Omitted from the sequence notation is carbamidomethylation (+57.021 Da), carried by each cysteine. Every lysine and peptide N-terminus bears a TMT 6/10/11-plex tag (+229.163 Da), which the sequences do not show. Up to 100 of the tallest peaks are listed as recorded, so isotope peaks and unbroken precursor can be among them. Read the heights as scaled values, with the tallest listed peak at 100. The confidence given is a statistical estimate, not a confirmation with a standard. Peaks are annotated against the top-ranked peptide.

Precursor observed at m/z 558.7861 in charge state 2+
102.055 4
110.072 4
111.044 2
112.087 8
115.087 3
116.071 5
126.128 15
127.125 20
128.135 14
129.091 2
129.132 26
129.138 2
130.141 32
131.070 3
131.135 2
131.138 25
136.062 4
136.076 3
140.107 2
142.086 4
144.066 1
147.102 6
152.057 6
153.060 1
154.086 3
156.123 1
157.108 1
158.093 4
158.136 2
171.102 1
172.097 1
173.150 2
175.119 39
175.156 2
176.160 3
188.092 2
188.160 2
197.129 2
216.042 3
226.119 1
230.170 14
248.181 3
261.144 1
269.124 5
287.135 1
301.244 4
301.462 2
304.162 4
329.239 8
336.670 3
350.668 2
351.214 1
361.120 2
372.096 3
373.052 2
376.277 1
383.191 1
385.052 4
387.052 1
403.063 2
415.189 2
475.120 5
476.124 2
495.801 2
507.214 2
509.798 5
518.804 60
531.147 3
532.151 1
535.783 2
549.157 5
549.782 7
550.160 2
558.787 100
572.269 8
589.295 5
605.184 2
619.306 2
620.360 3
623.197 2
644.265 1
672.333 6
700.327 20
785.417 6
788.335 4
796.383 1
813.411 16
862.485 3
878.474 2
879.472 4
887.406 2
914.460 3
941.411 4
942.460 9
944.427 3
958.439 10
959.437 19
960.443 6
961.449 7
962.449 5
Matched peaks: 175.119 [y1 +R], 304.162 [y2 +E], 788.335 [y6], 329.239 [b1 +V], 700.327 [b4 +FGS[Phospho]], 813.411 [b5 +L], 942.460 [b6 +E], 157.108 [y1-H2O], 158.093 [y1-NH3], 287.135 [y2-NH3], 301.244 [a1], 672.333 [a4], 785.417 [a5], 914.460 [a6], 509.798 [precursor-H3PO4++], 549.782 [precursor-H2O++], 558.787 [precursor++], 372.096 [internal FGS[Phospho]], 102.055 [imm. E], 112.087 [imm. R-NH3], 230.170 [tag ion], 126.128 [reporter ion], 127.125 [reporter ion], 128.135 [reporter ion], 129.132 [reporter ion], 129.138 [reporter ion], 130.141 [reporter ion], 131.135 [reporter ion], 131.138 [reporter ion]
Peptide candidates:
1) VFGS[Phospho]LER	0.85
Modifications: phosphorylation on S4
Calculated monoisotopic mass: 1115.5579 Da
Share of listed intensity explained: 60%
Source protein: Maternal embryonic leucine zipper kinase (MELK, Q14680)
Location: 526-532
Measured neutral mass: 1115.558 Da
Order not fixed by the main ion series: F2-S4

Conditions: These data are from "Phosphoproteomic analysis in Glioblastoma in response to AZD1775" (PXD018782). Taxon: Homo sapiens. The proteins were cleaved with trypsin. Fragmentation was carried out by HCD.